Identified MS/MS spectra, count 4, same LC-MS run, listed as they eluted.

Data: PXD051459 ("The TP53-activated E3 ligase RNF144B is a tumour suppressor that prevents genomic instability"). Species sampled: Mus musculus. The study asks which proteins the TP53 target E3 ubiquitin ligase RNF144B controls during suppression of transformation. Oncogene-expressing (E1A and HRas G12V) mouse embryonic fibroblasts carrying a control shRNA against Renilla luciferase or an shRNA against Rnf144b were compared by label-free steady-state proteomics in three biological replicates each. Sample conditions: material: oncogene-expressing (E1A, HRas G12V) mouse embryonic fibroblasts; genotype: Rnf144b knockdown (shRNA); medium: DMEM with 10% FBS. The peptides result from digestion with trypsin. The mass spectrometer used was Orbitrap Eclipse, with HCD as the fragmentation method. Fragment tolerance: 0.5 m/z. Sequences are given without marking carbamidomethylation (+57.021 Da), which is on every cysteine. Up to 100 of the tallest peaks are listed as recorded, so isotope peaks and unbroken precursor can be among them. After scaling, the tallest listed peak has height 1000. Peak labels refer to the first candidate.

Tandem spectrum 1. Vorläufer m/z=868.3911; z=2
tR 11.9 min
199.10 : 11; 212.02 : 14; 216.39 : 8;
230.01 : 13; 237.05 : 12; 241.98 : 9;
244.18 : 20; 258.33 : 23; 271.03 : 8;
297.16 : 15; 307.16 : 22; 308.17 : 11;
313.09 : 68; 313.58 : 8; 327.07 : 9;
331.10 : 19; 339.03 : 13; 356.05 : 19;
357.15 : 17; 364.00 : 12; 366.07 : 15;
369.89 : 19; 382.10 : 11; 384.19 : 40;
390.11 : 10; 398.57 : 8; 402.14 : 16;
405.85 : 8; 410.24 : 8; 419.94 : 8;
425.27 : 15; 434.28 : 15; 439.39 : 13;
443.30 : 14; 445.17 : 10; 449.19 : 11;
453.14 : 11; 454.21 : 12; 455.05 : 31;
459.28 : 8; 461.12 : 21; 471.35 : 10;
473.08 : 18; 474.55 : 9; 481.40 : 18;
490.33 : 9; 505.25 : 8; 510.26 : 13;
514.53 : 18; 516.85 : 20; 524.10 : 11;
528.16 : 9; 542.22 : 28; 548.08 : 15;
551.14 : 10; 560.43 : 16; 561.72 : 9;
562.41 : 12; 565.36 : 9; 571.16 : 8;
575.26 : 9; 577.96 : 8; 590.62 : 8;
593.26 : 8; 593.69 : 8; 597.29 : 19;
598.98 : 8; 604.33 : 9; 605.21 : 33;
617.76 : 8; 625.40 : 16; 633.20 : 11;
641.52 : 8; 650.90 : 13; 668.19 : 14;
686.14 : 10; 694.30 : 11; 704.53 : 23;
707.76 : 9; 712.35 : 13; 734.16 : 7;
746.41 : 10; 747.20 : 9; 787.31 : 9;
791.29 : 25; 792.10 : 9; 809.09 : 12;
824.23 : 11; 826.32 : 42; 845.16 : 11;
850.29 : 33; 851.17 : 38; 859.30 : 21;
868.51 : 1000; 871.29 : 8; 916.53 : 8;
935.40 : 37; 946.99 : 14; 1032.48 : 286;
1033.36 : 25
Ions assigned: y4 (390.11) | y5 +A (461.12) | y6 +S (548.08) | y7 +G (605.21) | y8 +E (734.16) | y9 +G (791.29) | y11 +GS (935.40) | y12 +P (1032.48) | b3 +TAA (244.18) | b4 +S (331.10) | b5 +A (402.14) | b6 +A (473.08) | b4-H2O (313.09) | b5-H2O (384.19) | b6-H2O (455.05) | b7-H2O (542.22) | a6 (445.17) | y9 M+1 (792.10) | y12 M+1 (1033.36)
Candidate: TAASAASGSPGSGEGSAGGEK - 0.99
Neutral mass: 1734.768 Da
Peptide ends: one end was not made by the enzyme

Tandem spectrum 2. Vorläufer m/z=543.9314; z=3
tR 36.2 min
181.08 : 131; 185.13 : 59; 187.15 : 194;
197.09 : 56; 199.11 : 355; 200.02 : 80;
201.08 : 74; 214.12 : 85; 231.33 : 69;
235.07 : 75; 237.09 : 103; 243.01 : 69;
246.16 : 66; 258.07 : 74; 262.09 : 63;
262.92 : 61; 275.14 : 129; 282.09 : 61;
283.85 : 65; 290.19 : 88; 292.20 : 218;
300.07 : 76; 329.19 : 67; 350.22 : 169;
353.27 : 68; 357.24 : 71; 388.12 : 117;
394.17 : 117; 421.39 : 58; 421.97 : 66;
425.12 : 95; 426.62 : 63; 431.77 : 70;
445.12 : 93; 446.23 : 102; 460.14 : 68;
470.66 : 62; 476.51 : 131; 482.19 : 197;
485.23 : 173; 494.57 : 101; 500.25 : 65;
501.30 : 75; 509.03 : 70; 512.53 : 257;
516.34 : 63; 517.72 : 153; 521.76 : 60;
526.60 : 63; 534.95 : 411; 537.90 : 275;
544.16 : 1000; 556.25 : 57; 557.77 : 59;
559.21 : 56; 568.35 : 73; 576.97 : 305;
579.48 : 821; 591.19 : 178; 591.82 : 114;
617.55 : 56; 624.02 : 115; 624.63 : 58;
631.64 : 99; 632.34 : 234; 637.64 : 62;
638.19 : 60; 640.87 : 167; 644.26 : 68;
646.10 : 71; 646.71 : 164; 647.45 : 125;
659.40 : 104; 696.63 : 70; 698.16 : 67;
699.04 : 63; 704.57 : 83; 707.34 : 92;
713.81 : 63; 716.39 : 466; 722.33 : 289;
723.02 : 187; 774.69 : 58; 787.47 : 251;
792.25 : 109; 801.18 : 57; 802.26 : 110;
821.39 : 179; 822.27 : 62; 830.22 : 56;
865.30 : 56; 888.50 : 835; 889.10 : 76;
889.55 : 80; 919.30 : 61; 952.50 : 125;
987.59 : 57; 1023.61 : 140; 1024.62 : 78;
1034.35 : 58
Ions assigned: y3 +HLR (425.12) | y5 +PG (579.48) | y6 +Q (707.34) | y7 +N (821.39) | y8 +M (952.50) | y9 +A (1023.61) | y9 2+ (512.53) | y10 2+ +E (576.97) | y11 2+ +Q (640.87) | y12 2+ +Y (722.33) | b2 +SV (187.15) | b3 +Y (350.22) | y4 or y12 3+ (482.19) | parent-H2O 3+ (537.90) | y7 M+1 (822.27) | y9 M+1 (1024.62)
Candidate: SVYQEAMNQPGHLR - 0.99
Neutral mass: 1628.772 Da
Peptide ends: one end was not made by the enzyme

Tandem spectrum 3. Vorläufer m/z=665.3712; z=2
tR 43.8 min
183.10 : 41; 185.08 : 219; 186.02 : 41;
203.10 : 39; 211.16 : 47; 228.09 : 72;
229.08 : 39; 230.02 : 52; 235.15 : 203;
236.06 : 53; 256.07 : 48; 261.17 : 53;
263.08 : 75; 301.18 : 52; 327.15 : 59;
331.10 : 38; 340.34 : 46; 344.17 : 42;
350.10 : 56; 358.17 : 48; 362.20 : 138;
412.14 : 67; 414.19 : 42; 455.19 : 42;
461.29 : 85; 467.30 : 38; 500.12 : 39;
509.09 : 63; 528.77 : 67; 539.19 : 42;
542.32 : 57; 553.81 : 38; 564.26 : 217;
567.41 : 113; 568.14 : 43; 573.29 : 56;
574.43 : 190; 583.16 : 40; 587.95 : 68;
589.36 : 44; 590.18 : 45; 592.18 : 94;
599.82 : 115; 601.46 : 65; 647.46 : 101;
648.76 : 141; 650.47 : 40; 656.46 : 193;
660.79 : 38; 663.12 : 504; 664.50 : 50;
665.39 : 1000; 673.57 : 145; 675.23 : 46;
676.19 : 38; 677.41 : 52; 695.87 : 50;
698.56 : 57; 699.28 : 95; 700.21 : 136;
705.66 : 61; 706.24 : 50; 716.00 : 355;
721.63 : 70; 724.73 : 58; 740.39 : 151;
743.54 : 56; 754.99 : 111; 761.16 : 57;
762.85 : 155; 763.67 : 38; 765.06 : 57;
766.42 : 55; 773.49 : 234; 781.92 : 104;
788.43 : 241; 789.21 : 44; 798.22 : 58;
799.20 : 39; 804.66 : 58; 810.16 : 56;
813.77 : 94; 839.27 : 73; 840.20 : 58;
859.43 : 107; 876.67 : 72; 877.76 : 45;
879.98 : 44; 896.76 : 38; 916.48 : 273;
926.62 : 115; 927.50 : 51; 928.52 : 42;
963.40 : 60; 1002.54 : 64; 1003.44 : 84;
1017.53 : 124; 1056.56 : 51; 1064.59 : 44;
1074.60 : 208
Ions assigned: y3 +GGK (261.17) | y4 +T (362.20) | y5 +V (461.29) | y6 +I (574.43) | y8 +N[+0.9840]V (788.43) | y9 +A (859.43) | y10 +G (916.48) | y11 +T (1017.53) | y12 +G (1074.60) | y13 2+ +A (573.29) | b2 +AI (185.08) | b3 +A (256.07) | b5 +GT (414.19) | b7 +GA (542.32) | y4-H2O (344.17) | y12-H2O (1056.56) | a3 (228.09) | parent-H2O 2+ (656.46)
Candidate: AIAGTGAN[+0.9840]VIVTGGK - 0.98
Neutral mass: 1328.728 Da

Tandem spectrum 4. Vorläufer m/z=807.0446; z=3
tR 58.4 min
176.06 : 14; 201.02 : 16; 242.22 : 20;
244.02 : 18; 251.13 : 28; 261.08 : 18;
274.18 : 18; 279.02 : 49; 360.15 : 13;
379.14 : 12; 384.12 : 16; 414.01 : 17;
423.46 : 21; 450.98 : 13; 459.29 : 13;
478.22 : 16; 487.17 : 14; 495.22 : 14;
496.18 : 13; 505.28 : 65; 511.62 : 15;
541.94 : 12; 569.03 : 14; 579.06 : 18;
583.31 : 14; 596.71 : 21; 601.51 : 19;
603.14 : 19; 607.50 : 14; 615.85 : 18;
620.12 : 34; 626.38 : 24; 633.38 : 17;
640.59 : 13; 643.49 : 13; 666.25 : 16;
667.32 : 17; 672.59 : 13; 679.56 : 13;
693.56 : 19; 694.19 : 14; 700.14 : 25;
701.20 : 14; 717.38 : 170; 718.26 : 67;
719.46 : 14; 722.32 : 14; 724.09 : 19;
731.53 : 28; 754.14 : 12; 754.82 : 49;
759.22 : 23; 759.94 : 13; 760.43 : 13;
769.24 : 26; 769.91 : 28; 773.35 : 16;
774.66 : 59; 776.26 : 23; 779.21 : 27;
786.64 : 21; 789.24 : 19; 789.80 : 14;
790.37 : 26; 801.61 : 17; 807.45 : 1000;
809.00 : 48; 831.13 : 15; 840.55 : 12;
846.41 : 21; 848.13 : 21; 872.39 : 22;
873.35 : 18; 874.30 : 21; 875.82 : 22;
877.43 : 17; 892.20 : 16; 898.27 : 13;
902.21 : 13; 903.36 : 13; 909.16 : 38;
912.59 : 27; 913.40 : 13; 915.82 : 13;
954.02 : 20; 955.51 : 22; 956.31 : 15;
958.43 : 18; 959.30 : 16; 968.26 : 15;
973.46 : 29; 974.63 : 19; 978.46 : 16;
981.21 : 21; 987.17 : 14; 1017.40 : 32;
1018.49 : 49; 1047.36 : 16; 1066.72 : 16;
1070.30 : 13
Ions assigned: y5 (505.28) | y6 +N[+0.9840] (620.12) | y7 +P (717.38) | y9 +LK (958.43) | y13 2+ (724.09) | y14 2+ +T (774.66) | y15 2+ +I (831.13) | y16 2+ +Y (912.59) | y17 2+ +H (981.21) | b2 +IC (274.18) | b4 +AN (459.29) | b6 +HY (759.22) | b7 +I (872.39) | b8 +T (973.46) | b12 2+ (731.53) | y3-NH3 (360.15) | y7 M+1 (718.26) | b8 M+1 (974.63)
Candidate: ICANHYITPMMELKPN[+0.9840]AGSDR - 0.98
Neutral mass: 2418.112 Da